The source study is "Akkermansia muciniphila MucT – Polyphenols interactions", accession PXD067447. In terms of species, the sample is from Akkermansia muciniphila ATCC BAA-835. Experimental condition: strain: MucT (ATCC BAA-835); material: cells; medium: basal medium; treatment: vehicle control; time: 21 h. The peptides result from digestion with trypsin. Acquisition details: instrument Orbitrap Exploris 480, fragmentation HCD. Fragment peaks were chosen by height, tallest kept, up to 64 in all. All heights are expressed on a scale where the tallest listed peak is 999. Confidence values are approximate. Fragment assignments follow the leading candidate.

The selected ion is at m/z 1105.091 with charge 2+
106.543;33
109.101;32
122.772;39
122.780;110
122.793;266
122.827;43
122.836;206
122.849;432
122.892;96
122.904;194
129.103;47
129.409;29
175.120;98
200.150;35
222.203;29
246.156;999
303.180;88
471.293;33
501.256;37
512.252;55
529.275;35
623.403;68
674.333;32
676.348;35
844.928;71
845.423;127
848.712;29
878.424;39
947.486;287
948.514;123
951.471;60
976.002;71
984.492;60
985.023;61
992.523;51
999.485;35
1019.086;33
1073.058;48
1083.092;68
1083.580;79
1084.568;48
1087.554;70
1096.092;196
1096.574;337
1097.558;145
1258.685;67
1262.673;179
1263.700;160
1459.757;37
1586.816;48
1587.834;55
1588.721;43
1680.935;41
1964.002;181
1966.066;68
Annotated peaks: y2 = 246.156, precursor-NH3++ = 1096.574, y9 = 947.486, precursor-H2O++ = 1096.092, b20 = 1964.002, b13 = 1262.673, y1 = 175.120, y20-NH3++ = 976.002, b6 = 623.403, y20++ = 984.492, y5-NH3 = 512.252, b17 = 1680.935, y5 = 529.275, y6 = 676.348
First choice: LKPGARPLAGGEDTAVFPADAR
How sure: high
Formula: C97H157N29O30 | Calculated monoisotopic mass: 2208.1651 Da | From protein: Phosphatidylserine decarboxylase-related (Amuc_1652, B2UM27) | Location: 96-117 | Species: Akkermansia muciniphila | Stretches of unproven order: L1-K2, P3-R6, P7-D13, T14-V16, P18-D20